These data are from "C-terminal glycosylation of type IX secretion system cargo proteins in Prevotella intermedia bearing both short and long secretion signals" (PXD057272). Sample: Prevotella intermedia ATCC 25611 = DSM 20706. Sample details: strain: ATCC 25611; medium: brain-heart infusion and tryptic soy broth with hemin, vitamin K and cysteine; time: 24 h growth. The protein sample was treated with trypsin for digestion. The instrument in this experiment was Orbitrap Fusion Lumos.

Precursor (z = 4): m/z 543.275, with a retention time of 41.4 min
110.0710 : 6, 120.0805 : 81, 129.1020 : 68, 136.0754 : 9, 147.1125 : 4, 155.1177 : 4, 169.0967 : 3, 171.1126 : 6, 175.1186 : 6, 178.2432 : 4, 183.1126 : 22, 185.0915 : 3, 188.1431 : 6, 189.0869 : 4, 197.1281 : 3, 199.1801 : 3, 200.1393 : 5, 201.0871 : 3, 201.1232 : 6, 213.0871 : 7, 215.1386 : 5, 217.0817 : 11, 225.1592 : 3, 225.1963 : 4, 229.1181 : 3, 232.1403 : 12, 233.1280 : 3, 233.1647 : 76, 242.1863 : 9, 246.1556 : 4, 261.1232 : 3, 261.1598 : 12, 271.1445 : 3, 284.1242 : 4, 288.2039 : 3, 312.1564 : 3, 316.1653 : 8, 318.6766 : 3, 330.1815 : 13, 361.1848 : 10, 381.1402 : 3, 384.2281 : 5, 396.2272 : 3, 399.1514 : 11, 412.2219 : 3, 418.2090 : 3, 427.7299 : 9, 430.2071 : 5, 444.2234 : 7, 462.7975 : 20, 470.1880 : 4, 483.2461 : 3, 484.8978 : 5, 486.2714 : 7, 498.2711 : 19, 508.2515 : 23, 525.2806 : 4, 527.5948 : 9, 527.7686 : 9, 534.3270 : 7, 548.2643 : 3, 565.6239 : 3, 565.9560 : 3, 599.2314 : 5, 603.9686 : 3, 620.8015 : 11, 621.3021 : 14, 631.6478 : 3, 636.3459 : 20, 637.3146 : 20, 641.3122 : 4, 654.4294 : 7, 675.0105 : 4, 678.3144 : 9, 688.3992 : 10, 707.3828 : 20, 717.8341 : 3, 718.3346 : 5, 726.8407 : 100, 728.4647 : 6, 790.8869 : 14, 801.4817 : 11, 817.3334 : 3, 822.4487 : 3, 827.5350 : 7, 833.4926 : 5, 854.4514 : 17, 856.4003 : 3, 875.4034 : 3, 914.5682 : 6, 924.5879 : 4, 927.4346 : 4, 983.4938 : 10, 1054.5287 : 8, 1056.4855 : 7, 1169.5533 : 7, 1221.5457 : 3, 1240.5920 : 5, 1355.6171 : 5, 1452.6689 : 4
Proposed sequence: FITDIKPDADAEFAKFEGR [99%]
Modifications: none | Elemental formula: C99H148N24O31 | Calculated mass: 2169.0742 Da | Bond coverage: 16 of 18 | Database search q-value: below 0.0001
Labelled peaks:
120.0805 F immonium
175.1186 y1+
185.0915 int PD-CO
189.0869 int TD-CO
197.1281 int IT-H2O
200.1393 int AK
201.0871 int AE
201.1232 int DI-CO
213.0871 int PD
215.1386 int IT
217.0817 int TD
229.1181 int DI
232.1403 y2+
233.1647 a2+
242.1863 int IK
261.1598 b2+
284.1242 int PDA
318.6766 y5++
361.1848 y3+
399.1514 int PDAD
412.2219 int KPDA
427.7299 y7++
470.1880 int PDADA
483.2461 y8-H2O++
484.8978 y13+++
508.2515 y4+
527.5948 y14+++
527.7686 y9++
599.2314 int PDADAE
603.9686 b16+++
620.8015 y11++
621.3021 y11++ isotope
636.3459 y5+
637.3146 y17+++
675.0105 y18+++
678.3144 y12++
707.3828 y6+
717.8341 y13-H2O++
718.3346 y13-NH3++
726.8407 y13++
790.8869 y14++
854.4514 y7+
983.4938 y8+
1054.5287 y9+
1169.5533 y10+
1240.5920 y11+
1355.6171 y12+
1452.6689 y13+